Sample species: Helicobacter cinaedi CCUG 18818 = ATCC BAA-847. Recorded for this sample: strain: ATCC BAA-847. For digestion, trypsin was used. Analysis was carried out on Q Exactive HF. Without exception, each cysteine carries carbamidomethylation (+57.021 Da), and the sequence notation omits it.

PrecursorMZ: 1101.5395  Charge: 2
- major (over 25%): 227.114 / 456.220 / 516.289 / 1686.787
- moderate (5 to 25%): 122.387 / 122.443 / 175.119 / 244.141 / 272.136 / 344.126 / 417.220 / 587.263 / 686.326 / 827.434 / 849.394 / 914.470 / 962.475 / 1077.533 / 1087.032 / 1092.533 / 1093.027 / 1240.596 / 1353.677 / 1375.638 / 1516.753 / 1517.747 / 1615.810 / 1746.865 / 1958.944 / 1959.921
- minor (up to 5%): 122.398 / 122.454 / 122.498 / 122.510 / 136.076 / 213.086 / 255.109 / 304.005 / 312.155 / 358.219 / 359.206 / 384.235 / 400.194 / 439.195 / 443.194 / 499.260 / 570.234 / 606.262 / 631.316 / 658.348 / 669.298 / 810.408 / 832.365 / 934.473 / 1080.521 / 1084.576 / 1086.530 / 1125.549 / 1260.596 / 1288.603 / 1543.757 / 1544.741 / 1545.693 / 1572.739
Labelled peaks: 136.076 (imm Y), 175.119 (y1), 213.086 (internal-PD), 227.114 (b2-NH3), 244.141 (b2), 272.136 (y2-NH3), 312.155 (internal-PVD), 344.126 (internal-PDM), 400.194 (y4-NH3), 417.220 (y4), 439.195 (b4-NH3), 443.194 (internal-PDMV), 456.220 (b4), 499.260 (y5-NH3), 516.289 (y5), 570.234 (b5-NH3), 587.263 (b5), 606.262 (internal-PDMVY), 631.316 (y6), 669.298 (b6-NH3), 686.326 (b6), 810.408 (y8-NH3), 827.434 (y8), 832.365 (b7-NH3), 849.394 (b7), 914.470 (y9), 962.475 (b8), 1077.533 (y10), 1092.533 (p-H2O++), 1093.027 (p-NH3++), 1125.549 (b9), 1240.596 (y11), 1288.603 (b10), 1353.677 (y12), 1375.638 (b11), 1516.753 (y13), 1517.747 (y13 13C), 1615.810 (y14), 1686.787 (b14), 1746.865 (y15), 1958.944 (y17)
Plausible peptides:
#1 SRPDMVYIYYSPVDVGANR	almost certain, 99%
Modified residues: none
Molecular formula: C98H148N26O30S
Theoretical neutral mass: 2201.0575 Da
Precursor error: +3.1 ppm
Backbone bonds with an ion: 13 of 18
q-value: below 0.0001
Stretches of unproven order: S1-R2, P3-D4, P12-V13, G16-N18